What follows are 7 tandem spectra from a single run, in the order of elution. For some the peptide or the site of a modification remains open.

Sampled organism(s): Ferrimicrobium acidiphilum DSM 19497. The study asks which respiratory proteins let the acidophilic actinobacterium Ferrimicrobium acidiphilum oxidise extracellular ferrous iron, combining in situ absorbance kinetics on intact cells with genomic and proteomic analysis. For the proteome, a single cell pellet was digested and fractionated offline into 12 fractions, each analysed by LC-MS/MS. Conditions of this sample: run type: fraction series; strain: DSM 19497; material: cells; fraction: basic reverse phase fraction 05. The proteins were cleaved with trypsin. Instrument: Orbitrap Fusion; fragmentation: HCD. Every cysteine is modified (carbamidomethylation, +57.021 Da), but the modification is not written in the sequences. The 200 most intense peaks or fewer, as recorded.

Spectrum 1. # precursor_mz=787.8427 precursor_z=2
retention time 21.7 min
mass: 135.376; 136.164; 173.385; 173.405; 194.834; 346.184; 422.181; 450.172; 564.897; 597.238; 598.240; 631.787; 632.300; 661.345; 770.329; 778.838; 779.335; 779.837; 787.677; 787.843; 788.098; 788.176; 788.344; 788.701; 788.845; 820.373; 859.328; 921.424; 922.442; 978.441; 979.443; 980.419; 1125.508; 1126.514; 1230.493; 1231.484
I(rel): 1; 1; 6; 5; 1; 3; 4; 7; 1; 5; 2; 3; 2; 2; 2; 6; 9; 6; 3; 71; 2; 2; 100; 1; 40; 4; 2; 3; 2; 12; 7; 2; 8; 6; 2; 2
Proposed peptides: {"[Gln->pyro-Glu]-QNSHFGTCSQVGGGR": "90%"}
Modified residues: cyclisation to pyroglutamate on the N-terminus
Precursor mass error: +1.1 ppm
Protein: Putative transcriptional regulator YvhJ (yvhJ, A0A0D8FXJ1)
Order not fixed by the main ion series: Q1-S3, C8-V11, G12-R15
Fragment annotation: y4+ = 346.184 | y8+ = 820.373 | y9+ = 921.424 | y10+ = 978.441 | y11+ = 1125.508 | y12++ = 631.787 | b4+ = 450.172 | b5+ = 597.238 | a4+ = 422.181 | precursor-H2O++ = 778.838 | precursor-NH3++ = 779.335 | precursor++ = 787.843 | b5+ isotope = 598.240 | precursor-NH3++ isotope = 779.837 | precursor++ isotope = 788.344 | precursor++ 2nd isotope = 788.845 | y10+ isotope = 979.443 | y11+ isotope = 1126.514

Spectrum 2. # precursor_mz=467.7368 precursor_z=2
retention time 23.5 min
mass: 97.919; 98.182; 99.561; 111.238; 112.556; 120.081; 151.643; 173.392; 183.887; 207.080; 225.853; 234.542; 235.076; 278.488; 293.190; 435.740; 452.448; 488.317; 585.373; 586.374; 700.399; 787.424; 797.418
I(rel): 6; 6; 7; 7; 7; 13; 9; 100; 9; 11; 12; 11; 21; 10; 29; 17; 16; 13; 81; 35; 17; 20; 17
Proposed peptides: {"M[Oxidation]SDPSLIR": "99%"}
Modified residues: oxidation on M1
Precursor mass error: +0.1 ppm
Protein: Pyridoxal 5'-phosphate synthase subunit PdxS (pdxS, A0A0D8FYU8)
Order not fixed by the main ion series: S5-R8
Fragment annotation: y4+ = 488.317 | y5+ = 585.373 | y5++ = 293.190 | y6+ = 700.399 | y7+ = 787.424 | b2+ = 235.076 | a2+ = 207.080 | precursor-CH4SO++ = 435.740 | y5+ isotope = 586.374

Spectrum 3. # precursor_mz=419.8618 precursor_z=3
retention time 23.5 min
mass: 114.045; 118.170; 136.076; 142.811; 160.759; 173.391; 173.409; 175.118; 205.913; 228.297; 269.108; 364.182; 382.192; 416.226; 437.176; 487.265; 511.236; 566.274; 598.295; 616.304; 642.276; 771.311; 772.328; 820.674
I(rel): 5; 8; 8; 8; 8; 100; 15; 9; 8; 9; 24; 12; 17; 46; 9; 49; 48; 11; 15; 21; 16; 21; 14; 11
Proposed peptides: {"HMLEMEASGPR": "99%"}
Modified residues: none
Precursor mass error: -0.5 ppm
Protein: Uncharacterized protein (FEAC_14270, A0A0D8FU33)
Order not fixed by the main ion series: H1-M2, S8-P10
Fragment annotation: y1+ = 175.118 | y4+ = 416.226 | y5+ = 487.265 | y6+ = 616.304 | b2+ = 269.108 | b3+ = 382.192 | b4+ = 511.236 | b5+ = 642.276 | b6+ = 771.311 | y6-H2O+ = 598.295 | b3-H2O+ = 364.182

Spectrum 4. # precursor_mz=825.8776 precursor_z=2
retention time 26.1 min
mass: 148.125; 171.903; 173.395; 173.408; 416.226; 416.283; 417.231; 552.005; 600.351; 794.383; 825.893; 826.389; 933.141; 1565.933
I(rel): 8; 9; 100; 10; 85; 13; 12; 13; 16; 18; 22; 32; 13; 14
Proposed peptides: {"TGM[Oxidation]GPDEM[Oxidation]TVAIPGSR": "60%"}
Fragment annotation: y4+ = 416.226 | y6+ = 600.351 | y4+ isotope = 417.231

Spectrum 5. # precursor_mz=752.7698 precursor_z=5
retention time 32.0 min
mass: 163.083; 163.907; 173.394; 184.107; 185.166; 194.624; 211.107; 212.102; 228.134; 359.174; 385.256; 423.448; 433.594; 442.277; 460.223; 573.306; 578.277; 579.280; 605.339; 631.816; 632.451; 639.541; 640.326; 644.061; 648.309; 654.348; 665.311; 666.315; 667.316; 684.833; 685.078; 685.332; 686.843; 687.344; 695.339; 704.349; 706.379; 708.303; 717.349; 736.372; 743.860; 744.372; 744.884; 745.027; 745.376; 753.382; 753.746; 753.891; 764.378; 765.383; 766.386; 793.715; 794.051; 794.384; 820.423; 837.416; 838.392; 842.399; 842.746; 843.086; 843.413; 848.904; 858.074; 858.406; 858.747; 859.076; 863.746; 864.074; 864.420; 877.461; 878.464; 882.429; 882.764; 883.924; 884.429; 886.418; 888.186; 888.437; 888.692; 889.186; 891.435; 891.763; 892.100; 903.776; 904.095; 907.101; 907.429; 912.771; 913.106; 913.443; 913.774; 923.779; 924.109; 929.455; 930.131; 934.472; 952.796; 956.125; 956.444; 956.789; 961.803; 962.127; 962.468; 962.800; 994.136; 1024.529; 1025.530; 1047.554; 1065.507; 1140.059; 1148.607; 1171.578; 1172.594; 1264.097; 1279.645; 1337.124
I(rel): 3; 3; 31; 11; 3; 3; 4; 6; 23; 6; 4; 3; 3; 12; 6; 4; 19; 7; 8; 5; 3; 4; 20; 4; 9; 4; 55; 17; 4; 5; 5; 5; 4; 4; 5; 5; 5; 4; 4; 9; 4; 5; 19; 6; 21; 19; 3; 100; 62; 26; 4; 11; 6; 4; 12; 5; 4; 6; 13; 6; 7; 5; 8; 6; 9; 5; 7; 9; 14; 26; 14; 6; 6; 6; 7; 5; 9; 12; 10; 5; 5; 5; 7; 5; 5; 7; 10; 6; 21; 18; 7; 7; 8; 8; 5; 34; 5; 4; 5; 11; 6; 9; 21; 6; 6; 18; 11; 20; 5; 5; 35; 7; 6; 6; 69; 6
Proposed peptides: {"NPPAGSYHLGTIAMANTGKPHSNGSQFFIVSGTSGEK": "90%"}
Modified residues: none
Precursor mass error: +0.4 ppm
Protein: Peptidyl-prolyl cis-trans isomerase (cypB, A0A0D8FTG1)
Order not fixed by the main ion series: N1-P2, P3-A13, M14-A15, N16-T17, G18-P20, H21-Q26, G32-K37
Fragment annotation: y6+ = 578.277 | y7+ = 665.311 | y8+ = 764.378 | y9+ = 877.461 | y10+ = 1024.529 | y17++ = 891.435 | y22++ = 1140.059 | b2+ = 212.102 | b13+ = 1279.645 | b13++ = 640.326 | b17++ = 848.904 | b26+++ = 863.746 | b27+++ = 912.771 | b28+++ = 961.803 | y13-NH3++ = 685.332 | y17-H2O++ = 882.429 | b9-H2O++ = 460.223 | b13-NH3++ = 631.816 | a2+ = 184.107 | y6+ isotope = 579.280 | y7+ isotope = 666.315 | y7+ 2nd isotope = 667.316 | y8+ isotope = 765.383 | y8+ 2nd isotope = 766.386 | b26+++ isotope = 864.074 | y9+ isotope = 878.464 | y10+ isotope = 1025.530

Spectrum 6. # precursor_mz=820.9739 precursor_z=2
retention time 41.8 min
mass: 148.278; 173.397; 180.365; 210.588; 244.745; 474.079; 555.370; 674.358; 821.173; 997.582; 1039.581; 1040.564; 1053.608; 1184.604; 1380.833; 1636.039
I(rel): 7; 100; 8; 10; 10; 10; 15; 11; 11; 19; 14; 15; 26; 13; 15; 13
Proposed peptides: {"LM[Oxidation]LTIADLAQPVIAR": "60%"}
Fragment annotation: y5+ = 555.370 | y10+ = 1053.608 | y13+ = 1380.833

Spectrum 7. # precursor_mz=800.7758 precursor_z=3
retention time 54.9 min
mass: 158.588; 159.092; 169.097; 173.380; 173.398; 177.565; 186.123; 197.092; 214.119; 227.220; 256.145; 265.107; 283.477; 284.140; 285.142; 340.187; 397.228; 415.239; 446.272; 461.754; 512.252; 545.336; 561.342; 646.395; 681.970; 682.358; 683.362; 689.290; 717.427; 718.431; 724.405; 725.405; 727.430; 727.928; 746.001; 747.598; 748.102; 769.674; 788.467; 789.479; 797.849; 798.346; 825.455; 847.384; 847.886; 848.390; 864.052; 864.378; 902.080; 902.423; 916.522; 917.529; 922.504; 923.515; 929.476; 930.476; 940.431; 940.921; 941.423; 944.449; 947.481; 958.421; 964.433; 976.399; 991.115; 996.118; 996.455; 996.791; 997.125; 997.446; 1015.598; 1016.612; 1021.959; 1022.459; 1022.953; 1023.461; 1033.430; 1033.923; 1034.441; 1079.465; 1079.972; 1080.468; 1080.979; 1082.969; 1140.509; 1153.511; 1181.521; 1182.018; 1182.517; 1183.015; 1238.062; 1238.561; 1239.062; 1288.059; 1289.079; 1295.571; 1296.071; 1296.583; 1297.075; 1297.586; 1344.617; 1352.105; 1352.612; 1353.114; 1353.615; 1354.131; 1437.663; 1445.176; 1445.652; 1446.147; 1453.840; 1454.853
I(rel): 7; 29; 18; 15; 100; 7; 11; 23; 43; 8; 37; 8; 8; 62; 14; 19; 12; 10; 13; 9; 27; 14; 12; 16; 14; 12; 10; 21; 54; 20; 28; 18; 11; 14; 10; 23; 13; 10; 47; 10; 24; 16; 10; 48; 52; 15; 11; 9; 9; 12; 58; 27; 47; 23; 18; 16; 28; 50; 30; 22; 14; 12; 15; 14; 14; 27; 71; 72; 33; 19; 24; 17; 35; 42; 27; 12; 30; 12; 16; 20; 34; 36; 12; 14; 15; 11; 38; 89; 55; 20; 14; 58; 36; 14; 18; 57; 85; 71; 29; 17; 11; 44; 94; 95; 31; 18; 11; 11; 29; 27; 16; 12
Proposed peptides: {"EANSLFATLPIEVVQAATVTLGR": "90%"}
Modified residues: none
Precursor mass error: -0.2 ppm
Protein: Dihydroorotase (pyrC, A0A0D8FVS4)
Order not fixed by the main ion series: E1-L9, P10-V13, T20-R23
Fragment annotation: y4+ = 446.272 | y5+ = 545.336 | y6+ = 646.395 | y7+ = 717.427 | y8+ = 788.467 | y9+ = 916.522 | y10+ = 1015.598 | y14+ = 1453.840 | y14++ = 727.430 | b9+ = 947.481 | b9-H2O+ = 929.476 | y7+ isotope = 718.431 | y14++ isotope = 727.928 | y9+ isotope = 917.529 | b9-H2O+ isotope = 930.476 | y14+ isotope = 1454.853